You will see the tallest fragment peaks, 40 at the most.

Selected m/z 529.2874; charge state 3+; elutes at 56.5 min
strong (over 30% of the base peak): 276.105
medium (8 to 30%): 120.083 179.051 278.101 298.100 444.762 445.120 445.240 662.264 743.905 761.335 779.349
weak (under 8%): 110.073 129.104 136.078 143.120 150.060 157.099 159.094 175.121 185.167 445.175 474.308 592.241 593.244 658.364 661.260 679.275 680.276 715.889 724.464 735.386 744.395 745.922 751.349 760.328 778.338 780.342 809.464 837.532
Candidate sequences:
#1 VGNSNNYLHLSVLR (highly likely, 85%)
Molecular formula: C69H112N22O21
Calculated mass: 1584.8372 Da
Mass error: +2.0 ppm
Explained intensity: 18%
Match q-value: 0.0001
Organism: Homo sapiens
Precursor neutral mass: 1584.840 Da
Peptide ends: one end was not made by the enzyme
Stretches of unproven order: S4-Y7, H9-L10, S11-L13
Interpreted peaks:
  110.07 imm. H
  129.10 a2
  136.08 imm. Y
  157.10 b2
  175.12 y1
  474.31 y4
  658.36 y11++
  724.46 y6
  735.39 y13-NH3++
  743.91 y13++
  837.53 y7

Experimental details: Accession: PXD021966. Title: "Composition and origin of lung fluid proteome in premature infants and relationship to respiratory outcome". Origin (species): Homo sapiens. Global proteomics of tracheal aspirate and plasma from intubated extremely premature infants with lung injury, to find the composition and origin of lung fluid proteins and candidate biomarkers of later respiratory outcome. This deposit contains tracheal aspirate and plasma runs from different infants. Sample conditions: material: tracheal aspirate; clinical group: intubated premature infant with lung injury. The digest was prepared with trypsin. Acquired on Q Exactive with HCD.